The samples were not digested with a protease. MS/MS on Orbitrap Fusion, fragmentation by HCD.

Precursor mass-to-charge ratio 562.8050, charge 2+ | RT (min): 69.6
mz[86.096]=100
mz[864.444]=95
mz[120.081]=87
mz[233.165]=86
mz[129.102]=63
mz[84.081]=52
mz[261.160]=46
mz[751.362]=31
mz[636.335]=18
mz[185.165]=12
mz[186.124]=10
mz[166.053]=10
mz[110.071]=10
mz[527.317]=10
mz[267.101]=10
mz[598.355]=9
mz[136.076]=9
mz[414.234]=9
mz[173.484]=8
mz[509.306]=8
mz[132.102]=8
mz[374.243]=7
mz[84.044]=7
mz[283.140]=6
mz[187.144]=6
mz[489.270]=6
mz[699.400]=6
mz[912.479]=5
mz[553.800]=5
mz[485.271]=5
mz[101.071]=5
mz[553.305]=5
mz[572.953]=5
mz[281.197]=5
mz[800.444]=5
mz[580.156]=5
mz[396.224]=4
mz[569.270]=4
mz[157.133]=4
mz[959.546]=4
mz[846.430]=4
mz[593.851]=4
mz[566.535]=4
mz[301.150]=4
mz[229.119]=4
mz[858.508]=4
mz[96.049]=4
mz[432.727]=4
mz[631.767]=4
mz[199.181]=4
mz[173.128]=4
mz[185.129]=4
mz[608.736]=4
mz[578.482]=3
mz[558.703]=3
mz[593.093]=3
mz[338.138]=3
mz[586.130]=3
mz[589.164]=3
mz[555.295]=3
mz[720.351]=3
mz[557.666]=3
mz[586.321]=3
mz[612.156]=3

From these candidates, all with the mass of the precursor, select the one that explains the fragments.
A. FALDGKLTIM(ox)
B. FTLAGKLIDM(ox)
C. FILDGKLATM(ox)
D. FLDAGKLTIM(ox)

C fits best.

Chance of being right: 99%
Fragment ions: immonium K-NH3 = 84.081, immonium L/I = 86.096, immonium F = 120.081, internal LA-CO = 157.133, y1 = 166.053, internal LA = 185.129, internal GK = 186.124, internal LD = 229.119, a2 = 233.165, b2 = 261.160, y2 = 267.101, internal DGK = 301.150, y3 = 338.138, b3 = 374.243, internal LDGK = 414.234, y8(2+) = 432.727, b4 = 489.270, precursor-H2O(2+) = 553.800, y6 = 636.335, y7 = 751.362, b8 = 858.508, y8 = 864.444, b9 = 959.546